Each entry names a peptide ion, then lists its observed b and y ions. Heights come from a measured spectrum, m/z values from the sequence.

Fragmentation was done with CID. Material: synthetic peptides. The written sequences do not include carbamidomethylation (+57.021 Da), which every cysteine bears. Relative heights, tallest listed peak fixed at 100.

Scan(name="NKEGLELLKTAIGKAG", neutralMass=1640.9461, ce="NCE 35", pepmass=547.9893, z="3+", mz_values=np.array([1399.816, 1367.789, 1310.768, 1270.773, 1213.751, 1197.684, 1126.647, 1100.667, 1025.599, 971.625, 897.504, 858.541, 784.420, 764.459, 748.446, 745.457, 700.411, 684.398, 671.336, 655.888, 635.890, 617.362, 607.379, 599.346, 563.827, 550.837, 542.293, 516.314, 486.316, 449.256, 445.277, 429.774, 429.209, 392.714, 373.232, 372.188, 336.172, 332.193, 309.184, 275.171, 271.650, 258.661, 243.145, 223.142, 215.108]), intensity_values=np.array([0.1, 0.2, 0.4, 0.1, 0.1, 0.9, 1.4, 1.0, 7.1, 2.8, 35.1, 8.6, 21.4, 10.3, 67.9, 20.7, 100.0, 27.5, 22.2, 25.9, 92.0, 50.6, 5.7, 35.4, 7.0, 1.2, 2.2, 26.0, 22.1, 5.7, 23.5, 12.6, 12.6, 4.3, 13.4, 14.4, 2.5, 16.6, 4.0, 3.6, 0.6, 1.0, 14.5, 1.4, 0.8]), assignment=["y14", "b13", "b12", "y13", "y12", "b11", "b10", "y11", "b9", "y10", "b8", "y9", "b7", "y15^2", "b14^2", "y8", "y14^2", "b13^2", "b6", "b12^2", "y13^2", "y7", "y12^2", "b11^2", "b10^2", "y11^2", "b5", "y6", "y10^2", "b8^2", "y5", "y9^2", "b4", "b7^2", "y8^2", "b3", "b6^2", "y4", "y7^2", "y3", "b5^2", "y6^2", "b2", "y5^2", "b4^2"])

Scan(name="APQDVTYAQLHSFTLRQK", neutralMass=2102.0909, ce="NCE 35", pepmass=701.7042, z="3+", mz_values=np.array([1491.807, 1328.743, 1257.706, 1224.601, 1129.648, 1087.542, 1016.564, 1016.534, 979.000, 974.458, 968.008, 914.971, 903.979, 879.505, 846.465, 846.399, 796.931, 792.473, 780.378, 775.362, 746.407, 664.875, 656.320, 645.404, 629.357, 612.804, 612.299, 565.327, 544.357, 511.251, 508.785, 440.256, 431.272, 412.183, 323.206, 297.156, 275.171, 272.682, 216.140]), intensity_values=np.array([0.1, 0.3, 0.9, 0.2, 1.1, 1.5, 8.0, 8.0, 2.2, 2.5, 68.5, 3.8, 83.6, 9.0, 22.3, 22.3, 100.0, 4.2, 1.3, 1.9, 27.0, 13.0, 4.1, 12.3, 7.4, 3.3, 3.3, 4.4, 2.6, 7.5, 3.9, 3.2, 1.5, 7.1, 0.2, 0.8, 0.5, 0.1, 0.1]), assignment=["y12", "y11", "y10", "b11", "y9", "b10", "y8", "y17^2", "b17^2", "b9", "y16^2", "b16^2", "y15^2", "y7", "y14^2", "b8", "y13^2", "y6", "b14^2", "b7", "y12^2", "y11^2", "b12^2", "y5", "y10^2", "b11^2", "b6", "y9^2", "y4", "b5", "y8^2", "y7^2", "y3", "b4", "y5^2", "b3", "y2", "y4^2", "y3^2"])

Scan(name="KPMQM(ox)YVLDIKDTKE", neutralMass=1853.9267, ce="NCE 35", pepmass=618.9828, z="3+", mz_values=np.array([1579.786, 1478.738, 1370.687, 1363.711, 1235.616, 1223.652, 1122.532, 1060.589, 1007.505, 961.520, 894.421, 863.923, 854.444, 848.436, 815.397, 795.353, 790.397, 739.873, 733.409, 682.359, 632.289, 612.330, 561.770, 530.798, 504.256, 492.230, 485.254, 481.264, 447.714, 424.722, 398.180, 377.203, 367.208, 357.195, 316.648, 310.666, 276.155, 243.131, 226.155, 179.101]), intensity_values=np.array([0.1, 0.1, 0.1, 0.3, 4.6, 0.3, 17.0, 1.1, 3.9, 19.8, 11.9, 17.5, 43.4, 16.0, 11.2, 10.4, 11.4, 100.0, 11.5, 1.5, 3.5, 1.8, 6.7, 1.8, 3.7, 10.8, 2.0, 6.6, 3.2, 4.7, 4.9, 27.9, 25.6, 5.7, 1.3, 2.7, 5.4, 0.4, 2.2, 0.1]), assignment=["b13", "b12", "y11", "b11", "b10", "y10", "b9", "y9", "b8", "y8", "b7", "y14^2", "b14^2", "y7", "y13^2", "b6", "b13^2", "b12^2", "y6", "b11^2", "b5", "y10^2", "b9^2", "y9^2", "b8^2", "y4", "b4", "y8^2", "b7^2", "y7^2", "b6^2", "y3", "y6^2", "b3", "b5^2", "y5^2", "y2", "b4^2", "b2", "b3^2"])

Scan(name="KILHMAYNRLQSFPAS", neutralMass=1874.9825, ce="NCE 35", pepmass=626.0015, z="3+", mz_values=np.array([1368.757, 1253.627, 1240.698, 1182.590, 1127.614, 1019.527, 971.513, 905.484, 885.977, 874.451, 857.470, 850.459, 817.909, 801.932, 761.367, 749.383, 728.398, 694.407, 692.838, 684.882, 636.299, 620.853, 564.311, 510.267, 508.240, 492.329, 486.260, 453.246, 429.239, 421.208, 355.270, 347.707, 312.189, 274.140, 242.186]), intensity_values=np.array([0.1, 0.1, 0.1, 0.1, 0.1, 0.1, 0.1, 0.1, 37.2, 1.3, 0.3, 1.4, 0.3, 100.0, 0.2, 0.2, 6.3, 0.2, 0.1, 11.2, 0.3, 0.2, 1.2, 0.2, 1.6, 0.5, 0.4, 0.1, 0.1, 1.5, 0.1, 0.4, 0.1, 9.7, 0.1]), assignment=["b11", "y11", "b10", "y10", "b9", "y9", "b8", "y8", "b15^2", "y15^2", "b7", "b14^2", "y14^2", "b13^2", "y13^2", "y7", "b12^2", "b6", "y12^2", "b11^2", "y6", "b10^2", "b9^2", "y9^2", "y5", "b4", "b8^2", "y8^2", "b7^2", "y4", "b3", "b6^2", "b5^2", "y3", "b2"])

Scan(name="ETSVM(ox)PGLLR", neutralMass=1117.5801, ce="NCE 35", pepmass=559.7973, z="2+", mz_values=np.array([989.545, 944.476, 888.497, 831.392, 801.465, 718.308, 702.397, 661.286, 564.233, 555.361, 495.276, 458.309, 444.752, 417.198, 401.287, 401.236, 351.702, 318.130, 288.203, 278.184, 231.098, 175.119]), intensity_values=np.array([1.5, 2.6, 11.4, 3.4, 4.5, 1.8, 60.6, 0.9, 0.1, 100.0, 4.7, 3.4, 12.9, 3.2, 7.6, 7.6, 7.1, 1.5, 24.3, 0.4, 2.1, 4.6]), assignment=["y9", "b9", "y8", "b8", "y7", "b7", "y6", "b6", "b5", "y5", "y9^2", "y4", "y8^2", "b4", "y3", "y7^2", "y6^2", "b3", "y2", "y5^2", "b2", "y1"])

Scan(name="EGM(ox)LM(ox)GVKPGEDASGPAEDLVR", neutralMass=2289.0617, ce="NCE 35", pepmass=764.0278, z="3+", mz_values=np.array([1491.645, 1434.624, 1412.665, 1347.592, 1315.612, 1276.555, 1258.591, 1161.528, 1129.548, 1058.482, 1052.506, 1032.485, 1014.521, 1008.948, 978.988, 975.464, 952.406, 943.484, 922.446, 894.893, 878.411, 856.452, 848.929, 830.371, 820.418, 799.431, 794.853, 770.884, 750.316, 746.326, 717.816, 706.836, 702.378, 674.300, 658.310, 651.248, 638.781, 631.341, 629.799, 594.226, 581.268, 565.278, 502.298, 488.236, 472.246, 447.191, 439.709, 400.219, 387.271, 334.107, 316.174, 274.187, 251.653]), intensity_values=np.array([2.7, 2.4, 4.6, 3.3, 2.3, 0.6, 7.4, 1.6, 10.0, 5.7, 1.2, 2.7, 18.3, 2.0, 34.2, 1.8, 3.7, 68.8, 46.3, 4.0, 10.3, 71.4, 78.7, 4.1, 10.1, 100.0, 0.8, 7.0, 25.2, 41.2, 14.2, 93.4, 21.8, 10.4, 6.7, 4.2, 4.4, 19.7, 9.9, 13.2, 2.8, 2.9, 16.6, 2.6, 13.2, 3.5, 1.4, 36.5, 10.8, 4.9, 20.1, 3.1, 0.6]), assignment=["b15", "b14", "y14", "b13", "y13", "b12", "y12", "b11", "y11", "b21^2", "y20^2", "b10", "y10", "b20^2", "y19^2", "b9", "b19^2", "y9", "y18^2", "b18^2", "b8", "y8", "y17^2", "b17^2", "y16^2", "y7", "b16^2", "y15^2", "b7", "b15^2", "b14^2", "y14^2", "y6", "b13^2", "y13^2", "b6", "b12^2", "y5", "y12^2", "b5", "b11^2", "y11^2", "y4", "b9^2", "y9^2", "b4", "b8^2", "y7^2", "y3", "b3", "y5^2", "y2", "y4^2"])

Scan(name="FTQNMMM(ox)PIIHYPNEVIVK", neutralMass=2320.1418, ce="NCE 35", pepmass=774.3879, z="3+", mz_values=np.array([1699.891, 1421.815, 1360.621, 1324.762, 1223.562, 1211.678, 1110.478, 1098.594, 1088.025, 1087.544, 1038.491, 1037.020, 997.394, 981.949, 972.991, 961.535, 932.415, 915.969, 900.341, 850.449, 810.872, 798.472, 784.929, 762.346, 753.306, 711.411, 701.419, 680.814, 662.885, 622.265, 606.343, 587.376, 549.801, 491.225, 481.271, 458.334, 377.182, 359.265, 351.213, 294.192, 249.123, 246.181]), intensity_values=np.array([0.1, 1.0, 0.2, 0.6, 3.6, 2.1, 1.5, 11.7, 6.9, 6.9, 21.9, 45.7, 2.4, 3.8, 100.0, 19.2, 5.4, 44.5, 8.3, 66.2, 2.2, 30.2, 0.9, 34.7, 26.4, 94.3, 3.6, 11.0, 4.4, 7.9, 10.1, 2.7, 15.8, 3.3, 1.6, 3.5, 2.6, 5.9, 0.4, 0.4, 4.6, 1.5]), assignment=["y14", "y12", "b11", "y11", "b10", "y10", "b9", "y9", "b18^2", "y18^2", "b17^2", "y17^2", "b8", "b16^2", "y16^2", "y8", "b15^2", "y15^2", "b7", "y14^2", "b13^2", "y7", "y13^2", "b12^2", "b6", "y12^2", "y6", "b11^2", "y11^2", "b5", "y10^2", "y5", "y9^2", "b4", "y8^2", "y4", "b3", "y3", "y6^2", "y5^2", "b2", "y2"])